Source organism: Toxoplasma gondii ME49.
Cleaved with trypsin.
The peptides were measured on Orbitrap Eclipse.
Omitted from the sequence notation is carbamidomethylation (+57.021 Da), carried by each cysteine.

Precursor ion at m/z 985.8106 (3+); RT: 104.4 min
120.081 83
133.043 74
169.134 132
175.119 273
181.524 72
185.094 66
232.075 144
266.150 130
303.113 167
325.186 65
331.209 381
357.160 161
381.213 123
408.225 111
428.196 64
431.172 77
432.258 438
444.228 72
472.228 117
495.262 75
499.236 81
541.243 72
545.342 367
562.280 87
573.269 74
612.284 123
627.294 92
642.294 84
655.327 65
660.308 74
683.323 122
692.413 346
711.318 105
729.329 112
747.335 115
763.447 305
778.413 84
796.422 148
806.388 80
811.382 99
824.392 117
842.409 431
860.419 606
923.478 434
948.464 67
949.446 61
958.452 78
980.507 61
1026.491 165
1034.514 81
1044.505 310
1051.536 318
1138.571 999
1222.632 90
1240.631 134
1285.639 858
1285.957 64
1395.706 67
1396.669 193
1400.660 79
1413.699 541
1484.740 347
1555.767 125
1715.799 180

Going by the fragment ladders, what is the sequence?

At charge 3+, a precursor m/z of 985.8106 gives a neutral mass of 2954.410 Da.

y series read C-terminus first; origin at water plus a proton (19.018):
y1 175.119: +156.101 = R
y 331.209: +156.090 = a gap that may be R, or G + V (this step gives no order)
y 432.258: +101.049 = T
y 545.342: +113.084 = L/I
y 692.413: +147.071 = F
y 763.447: +71.034 = A
y 923.478: +160.031 = C(+57.02)
y 1051.536: +128.058 = Q
y 1138.571: +87.035 = S
y 1285.639: +147.068 = F
y 1413.699: +128.060 = Q
y 1484.740: +71.041 = A
y 1555.767: +71.027 = A
y 1715.799: +160.032 = C(+57.02)
Delta (MH+ - last y): 1239.62 = a gap, not read here

b series, N-terminal residue first, counted from a proton (1.007):
b 472.228: +471.221 = a gap, not read here
b 573.269: +101.041 = T
b 660.308: +87.039 = S
b 747.335: +87.027 = S
b 860.419: +113.084 = L/I
b 1044.505: +184.086 = a gap that may be P + S (this step gives no order)
b 1240.631: +196.126 = a gap that may be P + V (this step gives no order)
b 1400.660: +160.029 = C(+57.02)

Together the steps give [471.221]TSSL[184.086][196.126]CAAQFSQCAFLT[156.090]R, with each open stretch written as its mass. Mass does not tell L from I, so L stands for either.

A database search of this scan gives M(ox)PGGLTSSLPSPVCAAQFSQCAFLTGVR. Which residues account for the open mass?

- M(ox)PGGL: calculated 471.215, observed 471.221
- PS: calculated 184.085, observed 184.086
- PV: calculated 196.121, observed 196.126
- GV: calculated 156.090, observed 156.090
Total: 2954.409 Da calculated, 2954.410 Da from the precursor.

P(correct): 99%
Assignments: y1 (175.119); y3 (331.209); y4 (432.258); y5 (545.342); y6 (692.413); y7 (763.447); y8 (923.478); y9 (1051.536); y10 (1138.571); y11 (1285.639); y12 (1413.699); y13 (1484.740); y14 (1555.767); y15 (1715.799); b5 (472.228); b6 (573.269); b7 (660.308); b8 (747.335); b9 (860.419); b11 (1044.505); b13 (1240.631); b14 (1400.660); y9-17 (1034.514); y12-17 (1396.669); b5-64 (408.225); b7-18 (642.294); b8-18 (729.329); b9-64 (796.422); b9-18 (842.409); b11-64 (980.507); b11-18 (1026.491); a5 (444.228); int(PS) (185.094); int(CA) (232.075); int(CAA) (303.113); int(PGGL) (325.186); int(PVC) (357.160); int(PSPV) (381.213); int(PVCA) (428.196); int(CAAQ) (431.172); int(PVCAA) (499.236); int(PSPVC) (541.243); int(PSPVCA) (612.284); int(PVCAAQ) (627.294); F immonium (120.081); C(cam) immonium (133.043)